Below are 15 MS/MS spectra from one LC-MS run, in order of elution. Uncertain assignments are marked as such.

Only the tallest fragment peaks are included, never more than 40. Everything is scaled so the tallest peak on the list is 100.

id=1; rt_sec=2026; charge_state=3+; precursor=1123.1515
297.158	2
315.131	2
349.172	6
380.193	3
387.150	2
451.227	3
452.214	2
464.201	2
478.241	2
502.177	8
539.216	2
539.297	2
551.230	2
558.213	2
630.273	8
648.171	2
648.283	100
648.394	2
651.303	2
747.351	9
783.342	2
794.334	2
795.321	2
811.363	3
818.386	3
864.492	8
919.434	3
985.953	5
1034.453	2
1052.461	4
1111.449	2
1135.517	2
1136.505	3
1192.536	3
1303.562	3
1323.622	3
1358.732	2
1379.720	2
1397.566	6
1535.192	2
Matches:
#1 NAEQN(deam)GPVDGQGDNPGPQAAEQGTDTAVPSDSDK: 85%
#2 anything else: 15%
Chemical formula: C134H207N41O61
Ion assignments: y6 (648.283), y7 (747.351), y6-H2O (630.273), int. PSDSD (502.177), b14 (1397.566), y3 (349.172), y20++ (985.953), b8 (811.363), int. PGPQA (451.227), y8 (818.386), y12 (1192.536), y13-NH3 (1303.562), int. PGPQ (380.193), y9 (919.434), y10 (1034.453), int. PSDS (387.150), b3 (315.131), y11 (1135.517), int. PQA (297.158), b8-NH3 (794.334), b11 (1111.449), b5 (558.213), y5 (551.230), y4 (464.201)

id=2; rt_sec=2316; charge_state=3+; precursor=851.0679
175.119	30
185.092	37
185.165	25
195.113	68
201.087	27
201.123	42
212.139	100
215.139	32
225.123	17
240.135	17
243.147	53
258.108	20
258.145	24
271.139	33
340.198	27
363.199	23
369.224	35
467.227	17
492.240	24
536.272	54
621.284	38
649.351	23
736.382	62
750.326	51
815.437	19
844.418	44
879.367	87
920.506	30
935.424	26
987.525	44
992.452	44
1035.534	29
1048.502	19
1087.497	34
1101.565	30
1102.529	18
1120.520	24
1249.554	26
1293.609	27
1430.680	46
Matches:
#1 TVGFGTNNSEHITYLEHNPYEK selected as M+1: 50%
#2 TVGFGTN(deam)NSEHITYLEHNPYEK: 5%
#3 anything else: 45%
A deamidated peptide is hard to tell from a heavier isotope of the unmodified one.
Ion assignments (first sequence): y4 (536.272), b2 (201.123), y10 (1293.609), b3 (258.145), b3-H2O (240.135)

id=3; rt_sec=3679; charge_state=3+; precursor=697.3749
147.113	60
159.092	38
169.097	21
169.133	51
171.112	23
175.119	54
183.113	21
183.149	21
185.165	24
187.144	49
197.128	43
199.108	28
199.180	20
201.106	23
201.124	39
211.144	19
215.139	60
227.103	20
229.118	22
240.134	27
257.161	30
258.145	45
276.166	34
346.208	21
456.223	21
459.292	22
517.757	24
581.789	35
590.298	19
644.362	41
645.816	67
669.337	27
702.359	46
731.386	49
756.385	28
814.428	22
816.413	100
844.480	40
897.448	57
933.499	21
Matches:
#1 M(ox)VLAAAGGVE(-h2o)HQQLLDLAQK: 35%
#2 anything else: 65%
Ion assignments: b16++ (816.413), b13++ (645.816), y1 (147.113), b10 (897.448), b14++ (702.359), y2-NH3 (258.145), b12++ (581.789), y2-H2O (257.161), b8-H2O (669.337), b11++ (517.757), y4 (459.292), b2-CH4SO (183.113), y3 (346.208)

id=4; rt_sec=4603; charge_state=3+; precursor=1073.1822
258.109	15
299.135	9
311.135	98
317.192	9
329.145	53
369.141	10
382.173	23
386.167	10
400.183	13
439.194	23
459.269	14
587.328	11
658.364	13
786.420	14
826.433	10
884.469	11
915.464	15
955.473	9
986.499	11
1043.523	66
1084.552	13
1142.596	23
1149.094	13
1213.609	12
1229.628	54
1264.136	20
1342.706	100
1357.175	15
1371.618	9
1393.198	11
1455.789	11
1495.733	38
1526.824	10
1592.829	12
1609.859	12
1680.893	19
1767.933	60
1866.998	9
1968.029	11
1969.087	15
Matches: not identified

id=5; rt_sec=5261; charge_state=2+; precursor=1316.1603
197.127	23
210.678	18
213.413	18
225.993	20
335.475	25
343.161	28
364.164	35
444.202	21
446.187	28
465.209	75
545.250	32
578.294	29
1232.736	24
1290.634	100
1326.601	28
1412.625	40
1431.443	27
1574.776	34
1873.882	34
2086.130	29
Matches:
#1 TTNEVVLAVEFHPTDANTIITC(cam)GK selected as M+1: 90%
Chemical formula: C114H184N30O39S
Ion assignments: y12 (1290.634), y4 (465.209), y3 (364.164), y17 (1873.882), y14 (1574.776), b5 (545.250), y5 (578.294), int. NEV (343.161), b4 (446.187)

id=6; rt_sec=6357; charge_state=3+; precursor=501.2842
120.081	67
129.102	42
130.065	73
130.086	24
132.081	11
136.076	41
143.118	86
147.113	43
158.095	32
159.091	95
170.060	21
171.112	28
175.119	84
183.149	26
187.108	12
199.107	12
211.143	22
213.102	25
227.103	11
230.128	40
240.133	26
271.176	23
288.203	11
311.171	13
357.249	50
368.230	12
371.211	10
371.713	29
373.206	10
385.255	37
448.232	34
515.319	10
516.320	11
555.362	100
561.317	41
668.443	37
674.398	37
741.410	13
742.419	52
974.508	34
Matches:
#1 AVASVVGGWLLC(cam)LR selected as M+1: 99%
Chemical formula: C68H113N19O17S
Ion assignments: immonium W (159.091), a2 (143.118), y1 (175.119), y4 (561.317), y5 (674.398), y3 (448.232), y1-NH3 (158.095), b2 (171.112), y2-NH3 (271.176), b4-H2O (311.171), y2 (288.203)

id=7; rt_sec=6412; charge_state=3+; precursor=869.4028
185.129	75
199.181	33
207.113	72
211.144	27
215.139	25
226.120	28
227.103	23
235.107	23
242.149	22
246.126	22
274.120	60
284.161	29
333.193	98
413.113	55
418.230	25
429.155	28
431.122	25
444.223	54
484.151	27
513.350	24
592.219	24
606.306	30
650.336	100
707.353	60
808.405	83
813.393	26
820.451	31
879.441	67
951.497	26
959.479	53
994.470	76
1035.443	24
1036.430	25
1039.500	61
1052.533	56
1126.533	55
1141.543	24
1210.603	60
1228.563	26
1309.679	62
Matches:
#1 VAWSPC(cam)GNYLASASFDATTC(cam)IWK selected as M+1: 90%
Chemical formula: C117H169N29O35S2
Ion assignments: y2 (333.193), y6 (808.405), y8 (994.470), y7 (879.441), y5 (707.353), b4 (444.223), y4 (606.306), int. PC(cam)GN (429.155), y10 (1228.563), int. PC(cam)GNY (592.219), y9 (1141.543), b9 (1035.443)

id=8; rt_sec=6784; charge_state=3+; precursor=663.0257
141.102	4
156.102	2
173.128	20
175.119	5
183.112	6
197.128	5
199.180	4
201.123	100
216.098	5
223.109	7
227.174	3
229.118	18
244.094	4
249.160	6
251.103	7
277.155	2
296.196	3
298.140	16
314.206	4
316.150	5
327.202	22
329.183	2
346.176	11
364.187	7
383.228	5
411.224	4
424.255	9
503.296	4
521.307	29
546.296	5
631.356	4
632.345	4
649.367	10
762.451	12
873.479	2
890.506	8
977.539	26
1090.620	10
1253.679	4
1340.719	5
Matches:
#1 TVDLELEAQIDILRDNK selected as M+2: 65%
#2 anything else: 35%
Ion assignments: b2 (201.123), a2 (173.128), b3-H2O (298.140), b2-H2O (183.112), b3 (316.150), b12 (1340.719), b4-H2O (411.224), y7 (873.479)

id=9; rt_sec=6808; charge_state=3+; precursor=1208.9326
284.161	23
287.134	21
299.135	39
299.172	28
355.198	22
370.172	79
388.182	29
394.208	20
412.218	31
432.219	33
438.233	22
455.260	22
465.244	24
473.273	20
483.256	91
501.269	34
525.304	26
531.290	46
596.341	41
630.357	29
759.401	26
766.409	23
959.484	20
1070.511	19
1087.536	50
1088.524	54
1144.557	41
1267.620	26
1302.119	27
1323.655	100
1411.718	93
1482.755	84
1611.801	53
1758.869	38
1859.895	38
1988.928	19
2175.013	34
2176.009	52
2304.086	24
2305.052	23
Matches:
#1 IAASEKFTNFNLFYMDFAFHEIIQEWQKR selected as M+1: 25%
#2 LPSGAVFVIANSC(cam)VEMNKAATSHFNIRVM(ox)EC(cam)R: 20%
#3 anything else: 55%
More than one sequence is compatible with the scan.
Ion assignments (first sequence): y17++ (1144.557)

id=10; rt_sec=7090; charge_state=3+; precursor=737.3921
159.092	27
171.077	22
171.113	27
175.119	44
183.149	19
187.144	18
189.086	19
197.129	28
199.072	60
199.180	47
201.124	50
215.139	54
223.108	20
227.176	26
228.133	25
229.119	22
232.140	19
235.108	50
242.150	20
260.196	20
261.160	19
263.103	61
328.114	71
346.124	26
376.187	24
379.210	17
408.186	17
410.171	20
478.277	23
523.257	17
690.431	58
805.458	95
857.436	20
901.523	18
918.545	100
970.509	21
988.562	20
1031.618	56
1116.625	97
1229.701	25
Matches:
#1 ESEIIDFFLGASLK(cam)DEVLK: 30%
#2 ESEIIDFFLGASLKDE(cam)VLK: 5%
#3 anything else: 65%
The site of the modification is ambiguous.
Ion assignments (first sequence): y10 (1116.625), b3-H2O (328.114), b2-H2O (199.072), b3 (346.124), y11 (1229.701), int. IDF (376.187), int. DFF (410.171), y2 (260.196), y8 (988.562), int. LGA (242.150), a2 (189.086), y7 (901.523)

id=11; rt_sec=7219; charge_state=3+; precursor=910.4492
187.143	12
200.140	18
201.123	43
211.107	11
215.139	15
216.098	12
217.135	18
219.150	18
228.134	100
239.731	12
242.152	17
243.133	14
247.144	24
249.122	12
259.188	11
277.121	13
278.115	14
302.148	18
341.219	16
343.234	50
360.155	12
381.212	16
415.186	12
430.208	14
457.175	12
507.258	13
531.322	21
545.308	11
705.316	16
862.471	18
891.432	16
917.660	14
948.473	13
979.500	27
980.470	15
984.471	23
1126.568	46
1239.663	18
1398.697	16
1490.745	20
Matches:
#1 LNIEEFEFSQSYLFFWDKVER selected as M+3: 90%
Chemical formula: C130H180N28O37
Ion assignments: b2 (228.134), y8 (1126.568), y7 (979.500), y4 (531.322), y9 (1239.663), a2 (200.140), b3 (341.219), int. WDK (430.208), b2-NH3 (211.107)

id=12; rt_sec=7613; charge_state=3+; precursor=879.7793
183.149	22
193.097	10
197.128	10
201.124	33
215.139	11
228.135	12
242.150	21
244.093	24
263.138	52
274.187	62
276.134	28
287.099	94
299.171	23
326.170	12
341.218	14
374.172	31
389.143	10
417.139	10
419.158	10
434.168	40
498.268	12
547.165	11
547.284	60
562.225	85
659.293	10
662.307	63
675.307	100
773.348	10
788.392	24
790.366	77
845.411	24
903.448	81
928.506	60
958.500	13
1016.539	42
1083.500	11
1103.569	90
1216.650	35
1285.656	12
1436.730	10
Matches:
#1 (cam)-NDFQLIGIQDGYLSLLQDSGEVR: 75%
#2 anything else: 25%
Ion assignments: b5 (675.307), b2 (287.099), y10 (1103.569), b4 (562.225), y8 (903.448), y7 (790.366), y6 (662.307), y2 (274.187), y5 (547.284), y9 (1016.539), b3 (434.168), y11 (1216.650), int. LS (201.124), int. FQ (276.134), b6 (788.392), int. QD (244.093), b7 (845.411), int. GIQ (299.171), int. QL (242.150), b8 (958.500), b3-NH3 (417.139), y7-NH3 (773.348), y13 (1436.730)

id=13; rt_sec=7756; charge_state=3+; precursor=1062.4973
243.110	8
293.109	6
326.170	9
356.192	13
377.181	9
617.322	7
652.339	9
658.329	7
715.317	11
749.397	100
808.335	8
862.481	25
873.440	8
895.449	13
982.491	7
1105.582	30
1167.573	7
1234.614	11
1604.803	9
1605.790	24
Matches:
#1 NSSGWWFC(cam)QVLSGAPSWEGWIPSNYLR selected as M+1: 55%
#2 anything else: 45%
Ion assignments: y6 (749.397), y9 (1105.582), y7 (862.481), y10 (1234.614), y13 (1604.803), y5 (652.339)

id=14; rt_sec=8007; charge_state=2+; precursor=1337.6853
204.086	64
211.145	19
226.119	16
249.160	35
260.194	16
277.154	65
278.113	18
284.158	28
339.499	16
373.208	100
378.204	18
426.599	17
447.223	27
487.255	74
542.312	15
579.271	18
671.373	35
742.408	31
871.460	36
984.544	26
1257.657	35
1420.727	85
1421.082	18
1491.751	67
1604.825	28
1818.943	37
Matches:
#1 YLTSLNYDVLAYC(cam)IIEALANPEK selected as M+1: 98%
Chemical formula: C122H189N27O38S
Ion assignments: y3 (373.208), y12 (1420.727), y4 (487.255), y13 (1491.751), b2 (277.154), y16 (1818.943), y8 (871.460), y6 (671.373), y11 (1257.657), a2 (249.160), y7 (742.408), y14 (1604.825), b4-H2O (447.223), y9 (984.544), int. NY (278.113), b3 (378.204)

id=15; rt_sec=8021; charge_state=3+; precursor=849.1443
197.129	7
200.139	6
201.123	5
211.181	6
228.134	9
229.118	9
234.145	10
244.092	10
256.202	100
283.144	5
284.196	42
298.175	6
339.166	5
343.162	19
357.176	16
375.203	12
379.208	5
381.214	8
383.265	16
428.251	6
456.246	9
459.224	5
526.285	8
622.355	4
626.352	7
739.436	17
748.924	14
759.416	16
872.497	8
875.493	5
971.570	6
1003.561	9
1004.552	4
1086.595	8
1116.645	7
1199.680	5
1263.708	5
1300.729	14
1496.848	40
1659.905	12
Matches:
#1 (cam)-IIVENLFYPVTLDVLHQIFSK: 75%
#2 anything else: 25%
Ion assignments: a2 (256.202), b2 (284.196), y13 (1496.848), int. VEN (343.162), b6 (739.436), y6 (759.416), int. ENL (357.176), b3 (383.265), y11 (1300.729), y13++ (748.924), int. NLF (375.203), y14 (1659.905), y2 (234.145), int. EN (244.092), int. IVEN (456.246), int. VE (229.118), int. NL (228.134), y9 (1086.595), y7 (872.497), y3 (381.214), int. PVTLD (526.285), int. PV (197.129), b5 (626.352), int. NL-CO (200.139), int. PVT (298.175), y8 (971.570), int. LHQ (379.208), int. ENL-H2O (339.166), int. VT (201.123), y10 (1199.680), y5 (622.355)

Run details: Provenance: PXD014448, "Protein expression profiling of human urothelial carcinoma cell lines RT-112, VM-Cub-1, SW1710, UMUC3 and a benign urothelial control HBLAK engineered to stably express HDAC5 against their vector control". The biological material was derived from Homo sapiens. The sample: strain: UM-UC-3; material: cultured cells; genotype: HDAC5 overexpression (lentiviral); health: urothelial carcinoma; medium: DMEM GlutaMAX with 10% fetal calf serum. The digesting enzyme was trypsin. Setup: Q Exactive, HCD.